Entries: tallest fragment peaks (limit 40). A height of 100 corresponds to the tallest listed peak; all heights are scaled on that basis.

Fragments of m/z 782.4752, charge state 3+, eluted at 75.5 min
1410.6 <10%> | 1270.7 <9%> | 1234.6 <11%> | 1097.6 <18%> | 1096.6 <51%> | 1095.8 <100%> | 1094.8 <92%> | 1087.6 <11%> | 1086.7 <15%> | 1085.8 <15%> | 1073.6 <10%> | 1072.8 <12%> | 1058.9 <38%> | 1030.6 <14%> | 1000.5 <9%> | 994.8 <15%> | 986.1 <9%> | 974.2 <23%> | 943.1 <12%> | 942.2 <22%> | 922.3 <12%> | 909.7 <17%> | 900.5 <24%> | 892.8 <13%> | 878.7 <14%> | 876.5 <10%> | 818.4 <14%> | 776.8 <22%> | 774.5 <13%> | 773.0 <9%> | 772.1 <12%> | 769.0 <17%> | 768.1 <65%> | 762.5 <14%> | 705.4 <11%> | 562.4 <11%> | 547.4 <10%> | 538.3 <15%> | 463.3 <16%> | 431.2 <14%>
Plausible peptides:
1) [+229.1629]-GLFSAITRPTPVNSLVSK[+229.1629] (confident)
Theoretical neutral mass: 2344.3884 Da | Intensity explained: 28% | Backbone bonds with an ion: 10 of 17 | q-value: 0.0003 | Protein: E3 UFM1-protein ligase 1 (Ufl1, Q8CCJ3) | Neutral mass: 2344.404 Da
Assignments: 463.3 y2 | 538.3 b8++ | 547.4 b3 | 562.4 y3 | 705.4 b5 | 762.5 y5 | 776.8 precursor-H2O+++ | 818.4 b6 | 876.5 y6 | 892.8 b15++ | 900.5 y15++ | 942.2 b16++ | 1030.6 y17++ | 1072.8 y8 | 1073.6 y8 iso1 | 1270.7 y10

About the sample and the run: The material is from Mus musculus. The protease here was trypsin. MS instrument: LTQ Orbitrap Velos | fragmentation: CID. Fragment tolerance: 0.5 m/z.